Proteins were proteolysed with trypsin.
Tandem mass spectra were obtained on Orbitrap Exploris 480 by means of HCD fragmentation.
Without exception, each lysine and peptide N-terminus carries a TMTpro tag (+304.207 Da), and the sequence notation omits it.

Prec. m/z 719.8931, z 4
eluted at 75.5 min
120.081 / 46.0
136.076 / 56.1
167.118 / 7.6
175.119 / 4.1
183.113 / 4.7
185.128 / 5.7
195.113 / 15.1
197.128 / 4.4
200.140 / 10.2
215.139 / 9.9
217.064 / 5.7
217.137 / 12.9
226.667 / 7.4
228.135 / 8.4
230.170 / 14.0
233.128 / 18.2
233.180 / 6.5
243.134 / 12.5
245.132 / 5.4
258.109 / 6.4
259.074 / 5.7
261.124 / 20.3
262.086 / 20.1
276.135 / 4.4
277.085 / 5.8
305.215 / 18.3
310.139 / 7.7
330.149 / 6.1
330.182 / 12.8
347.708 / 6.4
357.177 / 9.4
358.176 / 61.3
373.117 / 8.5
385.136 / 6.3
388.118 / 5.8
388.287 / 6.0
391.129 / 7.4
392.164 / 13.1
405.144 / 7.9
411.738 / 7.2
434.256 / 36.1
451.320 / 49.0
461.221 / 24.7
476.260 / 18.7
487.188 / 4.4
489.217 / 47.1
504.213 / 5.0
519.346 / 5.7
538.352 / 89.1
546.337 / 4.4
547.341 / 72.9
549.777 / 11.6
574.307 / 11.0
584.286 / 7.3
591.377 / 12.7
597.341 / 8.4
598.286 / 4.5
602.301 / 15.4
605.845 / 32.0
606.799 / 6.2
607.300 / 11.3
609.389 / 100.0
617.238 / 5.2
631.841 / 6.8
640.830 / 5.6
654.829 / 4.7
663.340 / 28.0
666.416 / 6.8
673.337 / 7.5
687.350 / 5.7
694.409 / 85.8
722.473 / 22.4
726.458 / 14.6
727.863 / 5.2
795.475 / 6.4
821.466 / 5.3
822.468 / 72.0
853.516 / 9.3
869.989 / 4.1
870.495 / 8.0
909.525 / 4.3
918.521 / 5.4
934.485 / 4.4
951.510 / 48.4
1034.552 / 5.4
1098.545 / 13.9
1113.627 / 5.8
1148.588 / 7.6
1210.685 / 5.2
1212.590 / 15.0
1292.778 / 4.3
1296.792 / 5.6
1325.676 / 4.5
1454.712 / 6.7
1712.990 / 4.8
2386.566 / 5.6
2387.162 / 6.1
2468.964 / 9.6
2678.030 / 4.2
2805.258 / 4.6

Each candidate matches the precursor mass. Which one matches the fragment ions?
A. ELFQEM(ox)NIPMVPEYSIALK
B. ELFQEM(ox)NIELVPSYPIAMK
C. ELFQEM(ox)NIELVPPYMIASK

C fits best.

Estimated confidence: 99%
Assignments: y3 at 609.389 | y2 at 538.352 | b3 at 694.409 | b2 at 547.341 | b4 at 822.468 | PPY internal at 358.176 | imm(Y) at 136.076 | y1 at 451.320 | b5 at 951.510 | PPYM internal at 489.217 | imm(F) at 120.081 | b1 at 434.256 | y8²⁺ at 605.845 | y4 at 722.473 | PY internal at 261.124 | M(ox)N internal at 262.086 | whole tag at 305.215 | PY-CO internal at 233.128 | PPYMI internal at 602.301 | PP internal at 195.113 | b7 at 1212.590 | b6 at 1098.545 | PYM internal at 392.164 | MI-CO internal at 217.137 | y3-H2O at 591.377 | IE internal at 243.134 | NI-CO internal at 200.140 | IE-CO internal at 215.139 | NIE internal at 357.177 | y5 at 853.516 | EM(ox)N-H2O internal at 373.117 | NI internal at 228.135 | QEM(ox) internal at 405.144 | b7-CH4SO at 1148.588 | PP-CO internal at 167.118 | PPYMIA internal at 673.337 | EM(ox)N internal at 391.129 | a3 at 666.416 | b9 at 1454.712 | QE internal at 258.109 | EM(ox) internal at 277.085 | y7 at 1113.627 | EM(ox)-H2O internal at 259.074 | IA internal at 185.128 | a2 at 519.346 | MI internal at 245.132 | b6-CH4SO at 1034.552 | y8 at 1210.685 | EM(ox)NI internal at 504.213 | b8 at 1325.676 | VP internal at 197.128 | b5-NH3 at 934.485 | FQ internal at 276.135